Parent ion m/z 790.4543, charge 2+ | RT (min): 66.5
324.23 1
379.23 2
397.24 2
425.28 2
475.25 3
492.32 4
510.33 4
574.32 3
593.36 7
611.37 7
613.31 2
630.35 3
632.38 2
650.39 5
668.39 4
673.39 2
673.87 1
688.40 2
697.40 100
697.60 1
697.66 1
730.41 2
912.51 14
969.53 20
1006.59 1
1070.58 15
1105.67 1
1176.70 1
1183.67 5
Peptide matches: {"SVPIITGPAAVVAEQK": "99%"}
Elemental formula: C71H122N18O22
Precursor error: -2.6 ppm
Bond coverage: 9 of 15
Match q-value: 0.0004
Precursor neutral mass: 1578.894 Da
Residues the ladder does not order: S1-V2, P3-I4, P8-A10, E14-K16
Peak identities: [(324.23, "int PII"), (379.23, "b4-H2O"), (397.24, "b4"), (425.28, "int PIIT"), (475.25, "y4"), (492.32, "b5-H2O"), (510.33, "b5"), (574.32, "y5"), (593.36, "b6-H2O"), (611.37, "b6"), (650.39, "b7-H2O"), (668.39, "b7"), (673.39, "y6"), (688.40, "y14-H2O^2"), (697.40, "y14^2"), (912.51, "y9"), (969.53, "y10"), (1006.59, "b11"), (1070.58, "y11"), (1105.67, "b12"), (1176.70, "b13"), (1183.67, "y12")]

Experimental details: Proteins were subjected to digestion with trypsin. Spectra were acquired by CID fragmentation; the instrument was LTQ Orbitrap Velos.